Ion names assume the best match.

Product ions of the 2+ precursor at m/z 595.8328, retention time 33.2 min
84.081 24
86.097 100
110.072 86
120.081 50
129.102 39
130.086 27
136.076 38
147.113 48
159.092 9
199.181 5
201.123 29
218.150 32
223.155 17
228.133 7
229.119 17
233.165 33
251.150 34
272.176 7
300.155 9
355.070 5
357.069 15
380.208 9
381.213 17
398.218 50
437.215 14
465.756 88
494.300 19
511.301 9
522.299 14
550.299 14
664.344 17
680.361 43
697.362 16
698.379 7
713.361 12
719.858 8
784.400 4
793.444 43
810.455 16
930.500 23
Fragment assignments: {"147.113": "y1", "218.150": "y2", "381.213": "y3", "494.300": "y4", "680.361": "y6", "793.444": "y7", "930.500": "y8", "465.756": "y8++", "522.299": "y9++", "398.218": "b3", "511.301": "b4", "697.362": "b6", "810.455": "b7", "129.102": "y1-H2O", "130.086": "y1-NH3", "201.123": "y2-NH3", "380.208": "b3-H2O", "233.165": "a2", "223.155": "LH-CO internal", "229.119": "DI internal", "251.150": "LH internal", "300.155": "LAD internal", "437.215": "HLAD internal", "84.081": "immonium K-NH3", "86.097": "immonium L/I", "110.072": "immonium H", "120.081": "immonium F", "136.076": "immonium Y"}
Potential peptides:
1) FLHLADIYAK (prob. 99%)
Molecular formula: C58H87N13O14 | Theoretical neutral mass: 1189.6495 Da | Explained intensity: 90% | Cleavages seen: 8 of 9 | Protein: Protein RRP5 homolog (PDCD11, Q14690) | Taxon: Homo sapiens | Precursor neutral mass: 1189.651 Da | Order not shown by the fragments: A5-D6

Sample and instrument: The material is from Homo sapiens. The sample: run type: fraction series; strain: MHCC97H; material: cells; health: hepatocellular carcinoma; method: Q Exactive, data-dependent LC-MS/MS; fraction: fraction 17. Method used for fragmentation: HCD.